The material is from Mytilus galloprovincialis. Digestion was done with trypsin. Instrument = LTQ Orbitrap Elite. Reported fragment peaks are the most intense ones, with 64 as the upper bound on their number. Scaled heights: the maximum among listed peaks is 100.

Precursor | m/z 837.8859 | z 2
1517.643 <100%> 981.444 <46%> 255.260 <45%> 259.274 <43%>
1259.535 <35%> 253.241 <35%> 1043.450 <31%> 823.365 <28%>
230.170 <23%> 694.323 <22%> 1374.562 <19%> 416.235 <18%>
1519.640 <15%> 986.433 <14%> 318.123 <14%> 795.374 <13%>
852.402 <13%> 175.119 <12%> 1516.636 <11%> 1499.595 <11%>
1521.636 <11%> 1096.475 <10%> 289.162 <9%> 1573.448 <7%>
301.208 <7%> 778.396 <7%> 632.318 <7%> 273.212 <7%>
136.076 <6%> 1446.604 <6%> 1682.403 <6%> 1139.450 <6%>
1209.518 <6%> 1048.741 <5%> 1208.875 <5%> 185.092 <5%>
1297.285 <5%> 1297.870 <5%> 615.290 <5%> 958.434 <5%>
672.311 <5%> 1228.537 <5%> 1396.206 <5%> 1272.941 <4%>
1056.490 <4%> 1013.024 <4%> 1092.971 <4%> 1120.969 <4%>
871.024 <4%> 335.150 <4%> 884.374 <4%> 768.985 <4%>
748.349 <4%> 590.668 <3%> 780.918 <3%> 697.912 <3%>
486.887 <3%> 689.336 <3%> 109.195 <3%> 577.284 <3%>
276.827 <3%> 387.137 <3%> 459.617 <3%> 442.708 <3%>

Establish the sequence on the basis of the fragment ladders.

Since the precursor at m/z 837.8859 has charge 2+, its neutral mass is 1673.757 Da.

y series, read from the C-terminus, beginning at water plus a proton (19.018):
y1 175.119: +156.101 = R
y2 335.150: +160.031 = C(+57.02)
y ion 632.318: +297.168 = a gap, left open
y ion 689.336: +57.018 = G
y ion 852.402: +163.066 = Y
y ion 981.444: +129.042 = E
y ion 1096.475: +115.031 = D
y ion 1259.535: +163.060 = Y
y ion 1374.562: +115.027 = D
The whole peptide (MH+) lies 300.20 above the last y ion, matching A with the terminal +229.16

b ladder, read from the N-terminal end, beginning with a proton (1.007):
b1 301.208: +300.201 = A with the terminal +229.16
b2 416.235: +115.027 = D
b4 694.323: +278.088 = a gap that fits D + Y, or M + M(+15.99) (order open)
b5 823.365: +129.042 = E
b6 986.433: +163.068 = Y
b7 1043.450: +57.017 = G

The steps fix [TMT6plex]-ADYDEYG[297.168 Da]C[Carbamidomethyl]R, where a mass stands for residues that they leave open.

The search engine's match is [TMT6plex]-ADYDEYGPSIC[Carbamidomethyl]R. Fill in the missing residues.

PSI accounts for the 297.168 gap (calc. 297.169).
Whole peptide: calculated 1673.756 Da, measured 1673.757.

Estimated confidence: 99%
Assigned peaks: 136.076 -> imm(Y); 175.119 -> y1; 185.092 -> internal-PS; 230.170 -> intact tag; 273.212 -> a1; 301.208 -> b1; 318.123 -> y2-NH3; 335.150 -> y2; 416.235 -> b2; 615.290 -> y5-NH3; 632.318 -> y5; 672.311 -> y6-NH3; 689.336 -> y6; 694.323 -> b4; 795.374 -> a5; 823.365 -> b5; 852.402 -> y7; 958.434 -> a6; 981.444 -> y8; 986.433 -> b6; 1043.450 -> b7; 1096.475 -> y9; 1209.518 -> b9-H2O; 1259.535 -> y10; 1374.562 -> y11